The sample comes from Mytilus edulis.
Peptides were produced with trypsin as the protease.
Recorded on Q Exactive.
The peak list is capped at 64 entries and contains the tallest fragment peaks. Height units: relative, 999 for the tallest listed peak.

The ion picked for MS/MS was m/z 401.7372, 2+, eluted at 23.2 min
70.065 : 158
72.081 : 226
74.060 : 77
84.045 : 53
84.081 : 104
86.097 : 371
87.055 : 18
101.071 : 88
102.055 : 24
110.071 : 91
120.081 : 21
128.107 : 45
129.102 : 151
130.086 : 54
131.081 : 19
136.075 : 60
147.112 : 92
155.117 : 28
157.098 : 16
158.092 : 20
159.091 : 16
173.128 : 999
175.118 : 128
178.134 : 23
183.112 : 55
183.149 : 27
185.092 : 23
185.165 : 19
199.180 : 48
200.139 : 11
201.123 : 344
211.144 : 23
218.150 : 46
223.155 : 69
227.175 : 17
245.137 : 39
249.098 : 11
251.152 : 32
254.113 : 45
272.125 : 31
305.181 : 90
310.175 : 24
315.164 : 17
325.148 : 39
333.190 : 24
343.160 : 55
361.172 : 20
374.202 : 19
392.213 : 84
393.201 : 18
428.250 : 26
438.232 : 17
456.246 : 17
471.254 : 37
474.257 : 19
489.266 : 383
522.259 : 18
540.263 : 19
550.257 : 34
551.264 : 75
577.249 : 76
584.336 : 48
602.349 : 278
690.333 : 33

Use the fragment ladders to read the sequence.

Precursor m/z = 401.7372, charge = 2+, neutral mass = 801.460 Da.

The y series is read from the C-terminus and starts from water plus a proton (19.018):
y1 147.112: +128.094 = K
y2 218.150: +71.038 = A
y3 305.181: +87.031 = S
y4 392.213: +87.032 = S
y5 489.266: +97.053 = P
y6 602.349: +113.083 = L/I
MH+ - last y ion: 200.12 = a gap, perhaps L/I + S, or T + V

So far the sequence reads <200.12>LPSSAK, with masses in place of the unread parts. Any L could be I.

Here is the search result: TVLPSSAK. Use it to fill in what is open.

TV accounts for the 200.12 gap (calc. 200.116).
Total: 801.460 Da calculated, 801.460 Da from the precursor.

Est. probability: 0.99
Assigned peaks:
173.128 a2
489.266 y5
86.097 imm(L/I)
201.123 b2
602.349 y6
72.081 imm(V)
70.065 imm(P)
129.102 y1-H2O
84.081 imm(K-NH3)
147.112 y1
305.181 y3
392.213 y4
74.060 a1
183.112 b2-H2O
343.160 PSSA internal
130.086 y1-NH3
584.336 y6-H2O
218.150 y2
254.113 PSS-H2O internal
245.137 y5^2
471.254 y5-H2O
272.125 PSS internal
183.149 LP-CO internal
211.144 LP internal
185.092 PS internal
374.202 y4-H2O
157.098 PS-CO internal
200.139 y2-H2O